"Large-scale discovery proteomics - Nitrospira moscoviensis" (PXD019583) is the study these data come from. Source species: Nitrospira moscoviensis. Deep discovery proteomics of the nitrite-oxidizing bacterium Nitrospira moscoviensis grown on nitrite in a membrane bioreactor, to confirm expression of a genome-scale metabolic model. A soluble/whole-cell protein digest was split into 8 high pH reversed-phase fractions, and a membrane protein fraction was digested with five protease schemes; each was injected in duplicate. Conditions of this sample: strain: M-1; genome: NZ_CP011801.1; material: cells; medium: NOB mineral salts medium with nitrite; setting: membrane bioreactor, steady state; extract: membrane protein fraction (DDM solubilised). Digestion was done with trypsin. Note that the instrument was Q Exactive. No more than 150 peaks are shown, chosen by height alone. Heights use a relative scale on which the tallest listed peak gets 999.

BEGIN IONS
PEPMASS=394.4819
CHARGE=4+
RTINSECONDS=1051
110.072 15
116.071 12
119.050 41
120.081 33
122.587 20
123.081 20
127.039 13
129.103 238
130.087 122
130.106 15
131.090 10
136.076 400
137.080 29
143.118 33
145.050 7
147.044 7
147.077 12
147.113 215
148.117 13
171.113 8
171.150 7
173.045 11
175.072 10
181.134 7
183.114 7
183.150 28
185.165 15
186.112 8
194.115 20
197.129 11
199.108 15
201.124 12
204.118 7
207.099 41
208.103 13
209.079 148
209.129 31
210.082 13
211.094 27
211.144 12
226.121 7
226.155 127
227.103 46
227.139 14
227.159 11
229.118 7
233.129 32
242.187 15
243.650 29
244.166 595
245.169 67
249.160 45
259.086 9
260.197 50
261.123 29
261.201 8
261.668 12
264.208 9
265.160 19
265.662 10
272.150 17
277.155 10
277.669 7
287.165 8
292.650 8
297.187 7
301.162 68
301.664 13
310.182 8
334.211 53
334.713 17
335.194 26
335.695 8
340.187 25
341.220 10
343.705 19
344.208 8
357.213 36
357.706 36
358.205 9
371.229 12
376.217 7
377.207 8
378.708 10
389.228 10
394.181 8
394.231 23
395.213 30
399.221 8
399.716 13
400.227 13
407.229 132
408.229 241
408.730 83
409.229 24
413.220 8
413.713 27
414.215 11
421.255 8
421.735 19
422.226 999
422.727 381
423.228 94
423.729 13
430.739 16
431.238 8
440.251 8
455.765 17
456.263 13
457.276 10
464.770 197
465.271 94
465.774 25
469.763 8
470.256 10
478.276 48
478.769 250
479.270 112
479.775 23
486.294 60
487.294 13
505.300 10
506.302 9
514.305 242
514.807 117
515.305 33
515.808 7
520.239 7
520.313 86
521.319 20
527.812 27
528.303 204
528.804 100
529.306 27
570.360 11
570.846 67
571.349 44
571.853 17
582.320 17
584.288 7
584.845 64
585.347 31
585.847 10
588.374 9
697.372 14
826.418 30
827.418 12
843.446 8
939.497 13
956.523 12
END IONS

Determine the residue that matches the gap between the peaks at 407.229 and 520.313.
gap=113.084; residue=leucine or isoleucine (L/I); residue mass=113.084

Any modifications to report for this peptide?
No modifications to list.

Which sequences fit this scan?
SSNRRIEIVLYPK (high, 99%)

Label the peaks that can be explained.
422.226 -> b7^2+; 244.166 -> y2; 136.076 -> Imm-Y; 422.727 -> b7^2+ isotope; 478.769 -> b8^2+; 129.103 -> y1-H2O; 147.113 -> y1; 528.303 -> b9^2+; 407.229 -> y3; 226.155 -> y2-H2O; 130.087 -> y1-NH3; 479.270 -> b8^2+ isotope; 528.804 -> b9^2+ isotope; 423.228 -> b7^2+ 2nd isotope; 520.313 -> y4; 301.162 -> b5^2+; 245.169 -> y2 isotope; 584.845 -> b10^2+; 249.160 -> int(LY-CO); 357.706 -> b6^2+; 585.347 -> b10^2+ isotope; 826.418 -> b7-NH3; 261.123 -> a3; 137.080 -> Imm-Y isotope; 413.713 -> b7-NH3^2+; 529.306 -> b9^2+ 2nd isotope; 479.775 -> b8^2+ 2nd isotope; 521.319 -> y4 isotope; 122.587 -> y2^2+; 130.106 -> y1-H2O isotope; 227.139 -> y2-NH3; 697.372 -> b6-NH3; 148.117 -> y1 isotope; 939.497 -> b8-NH3; 301.664 -> b5^2+ isotope; 423.729 -> b7^2+ 3rd isotope; 147.077 -> a2; 956.523 -> b8; 827.418 -> b7-NH3 isotope; 414.215 -> b7-NH3^2+ isotope; 227.159 -> y2-H2O isotope; 277.155 -> int(LY); 470.256 -> b8-NH3^2+; 131.090 -> y1-NH3 isotope; 175.072 -> b2; 585.847 -> b10^2+ 2nd isotope; 358.205 -> b6^2+ isotope; 413.220 -> b7-H2O^2+; 292.650 -> b5-NH3^2+; 843.446 -> b7; 469.763 -> b8-H2O^2+; 584.288 -> b5-NH3; 204.118 -> y3^2+

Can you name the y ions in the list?
y1, y2, y3 and y4.

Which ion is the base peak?
At m/z 422.226 the ion is b7^2+, which denotes the first 7 residues (SSNRRIE), charge 2+.